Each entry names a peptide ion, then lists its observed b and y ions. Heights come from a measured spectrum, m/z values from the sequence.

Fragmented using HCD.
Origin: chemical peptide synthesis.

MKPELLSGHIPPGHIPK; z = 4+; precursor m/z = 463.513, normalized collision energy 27
745.436	10000 "y7"
373.221	7500 "y7(2+)"
531.303	4500 "y15(3+)"
244.166	3799 "y2"
260.143	1801 "b2"
648.383	1600 "y6"
570.320	1100 "y11(2+)"
683.404	1100 "y13(2+)"
626.862	700 "y12(2+)"
747.925	700 "y14(2+)"
497.263	600 "b9(2+)"
599.322	600 "b5"
147.113	500 "y1"
858.520	500 "y8"
357.250	400 "y3"
247.658	300 "y4(2+)"
324.695	300 "y6(2+)"
332.531	300 "y9(3+)"
551.330	300 "y5"
574.002	300 "y16(3+)"
300.165	200 "b5(2+)"
380.549	200 "y11(3+)"
418.244	200 "y12(3+)"
429.763	200 "y8(2+)"
498.293	200 "y9(2+)"
553.805	200 "b10(2+)"
679.368	200 "b13(2+)"
993.519	200 "b9"
351.538	100 "y10(3+)"
486.238	100 "b4"
498.934	100 "b14(3+)"
526.804	100 "y10(2+)"
712.406	100 "b6"

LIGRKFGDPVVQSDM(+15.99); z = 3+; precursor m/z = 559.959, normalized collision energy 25
756.912	10000 "b14(2+)"
166.053	8799 "y1"
591.853	5298 "b11(2+)"
655.883	4900 "b12(2+)"
542.319	4099 "b10(2+)"
281.080	2800 "y2"
444.259	2400 "b8(2+)"
368.112	2200 "y3"
699.399	1899 "b13(2+)"
887.510	1700 "b8"
227.175	1000 "b2"
496.171	500 "y4"
595.239	400 "y5"
782.893	400 "y14(2+)"
1083.631	400 "b10"
492.785	300 "b9(2+)"
1182.699	300 "b11"

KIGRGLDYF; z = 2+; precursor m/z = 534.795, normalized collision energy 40
166.086	10000 "y1"
740.441	9364 "b7"
827.405	7143 "y7"
940.489	5876 "y8"
370.724	4446 "b7(2+)"
329.150	2223 "y2"
903.505	953 "b8"
625.414	794 "b6"
242.186	635 "b2"
455.309	635 "b4"
313.211	476 "b6(2+)"
452.256	318 "b8(2+)"
512.330	318 "b5"
770.383	159 "y6"

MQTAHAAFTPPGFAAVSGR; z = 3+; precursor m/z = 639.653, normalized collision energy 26
479.759	10000 "y10(2+)"
639.336	3000 "y13(2+)"
861.458	3000 "y9"
959.440	2400 "b9"
958.510	1000 "y10"
560.315	900 "y6"
858.393	900 "b8"
431.233	700 "y9(2+)"
489.278	700 "y5"
764.405	700 "y8"
418.241	500 "y4"
528.750	400 "b10(2+)"
711.324	400 "b7"
319.172	300 "y3"
714.840	300 "b14(2+)"
260.106	200 "b2"
530.283	200 "y11(2+)"
569.250	200 "b5"
679.322	200 "b13(2+)"
707.383	200 "y7"
750.359	200 "b15(2+)"

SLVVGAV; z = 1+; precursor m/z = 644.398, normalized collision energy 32
300.192	10000 "b3"
201.123	7002 "b2"
345.213	2000 "y4"
189.123	1600 "y2"
246.145	1100 "y3"
399.260	900 "b4"
456.282	600 "b5"
527.319	600 "b6"
118.086	400 "y1"
444.282	300 "y5"

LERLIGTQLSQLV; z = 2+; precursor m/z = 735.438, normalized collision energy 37
911.531	10000 "b8"
625.403	4700 "b5"
231.170	3999 "y2"
1239.706	3201 "b11"
783.472	2800 "b7"
399.235	2400 "b3"
1024.615	2400 "b9"
1111.647	2300 "b10"
456.269	2200 "b8(2+)"
512.319	2200 "b4"
682.425	1500 "b6"
118.086	1400 "y1"
512.811	800 "b9(2+)"
392.240	700 "b7(2+)"
243.134	600 "b2"
556.327	500 "b10(2+)"
359.229	300 "y3"
676.898	300 "b12(2+)"
620.356	200 "b11(2+)"
1227.742	200 "y11"
446.261	100 "y4"

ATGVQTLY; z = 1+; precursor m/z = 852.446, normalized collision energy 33
329.182	10000 "b4"
230.114	8945 "b3"
457.241	4036 "b5"
558.288	3684 "b6"
173.092	3157 "b2"
182.081	2808 "y1"
295.165	2280 "y2"
671.372	1578 "b7"
524.271	1404 "y4"

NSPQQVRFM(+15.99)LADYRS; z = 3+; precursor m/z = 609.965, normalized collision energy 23
813.906	10000 "y13(2+)"
202.082	3024 "b2"
425.214	1628 "y3"
587.787	1396 "y9(2+)"
637.322	1396 "y10(2+)"
701.351	1396 "y11(2+)"
765.380	698 "y12(2+)"
702.340	465 "b12(2+)"
611.278	233 "y5"

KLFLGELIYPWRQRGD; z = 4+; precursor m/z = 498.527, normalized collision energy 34
595.807	10000 "y9(2+)"
539.265	9800 "y8(2+)"
457.733	5698 "y7(2+)"
652.349	5698 "y10(2+)"
688.403	2800 "b6"
801.487	1300 "b7"
389.255	1200 "b3"
559.360	1100 "b5"
745.381	1100 "y12(2+)"
134.045	1000 "y1"
716.870	1000 "y11(2+)"
502.339	500 "b4"
242.186	300 "b2"
475.226	200 "y4"